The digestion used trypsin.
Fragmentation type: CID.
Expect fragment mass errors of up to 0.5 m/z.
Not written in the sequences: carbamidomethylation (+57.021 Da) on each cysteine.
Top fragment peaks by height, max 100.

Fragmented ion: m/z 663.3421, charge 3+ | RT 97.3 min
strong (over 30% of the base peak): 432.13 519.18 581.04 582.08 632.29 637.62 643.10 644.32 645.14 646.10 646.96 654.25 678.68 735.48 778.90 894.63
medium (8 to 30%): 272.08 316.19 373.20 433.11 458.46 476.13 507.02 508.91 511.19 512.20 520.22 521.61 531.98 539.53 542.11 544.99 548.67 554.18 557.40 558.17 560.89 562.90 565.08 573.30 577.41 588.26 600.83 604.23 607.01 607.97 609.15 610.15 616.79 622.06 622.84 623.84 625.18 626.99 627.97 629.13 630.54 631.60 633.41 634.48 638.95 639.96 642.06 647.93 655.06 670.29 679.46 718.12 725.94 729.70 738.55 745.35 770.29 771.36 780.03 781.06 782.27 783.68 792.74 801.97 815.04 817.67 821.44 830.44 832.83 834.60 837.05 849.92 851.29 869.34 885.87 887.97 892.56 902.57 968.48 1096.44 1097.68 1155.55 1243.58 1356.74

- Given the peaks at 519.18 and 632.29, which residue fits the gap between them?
  Gap of 113.11 observed, consistent with residue mass 113.08 for leucine or isoleucine (L/I).

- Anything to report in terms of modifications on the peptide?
  None to report.

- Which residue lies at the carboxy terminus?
  Arginine (R).

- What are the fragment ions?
  272.08 y2, 432.13 y3, 519.18 y4, 632.29 y5, 745.35 y6, 892.56 y7, 511.19 y8^2, 837.05 y14^2, 894.63 y15^2, 316.19 b3, 542.11 b5, 770.29 b7, 869.34 b8, 968.48 b9, 1096.44 b10, 548.67 b10^2, 1243.58 b11, 1356.74 b12, 678.68 b12^2, 735.48 b13^2, 778.90 b14^2, 433.11 y3 isotope, 520.22 y4 isotope, 633.41 y5 isotope, 771.36 b7 isotope

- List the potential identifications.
  SLDPEDIVVQFIISCPR, probability 0.99

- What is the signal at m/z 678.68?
  Ion b12^2 is the peak at m/z 678.68: the first 12 residues (SLDPEDIVVQFI), charge 2+.

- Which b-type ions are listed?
  b3, b5, b7, b8, b9, b10, b11, b12, b13 and b14.

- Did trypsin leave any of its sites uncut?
  No missed sites.

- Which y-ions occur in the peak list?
  y2, y3, y4, y5, y6, y7, y8, y14 and y15.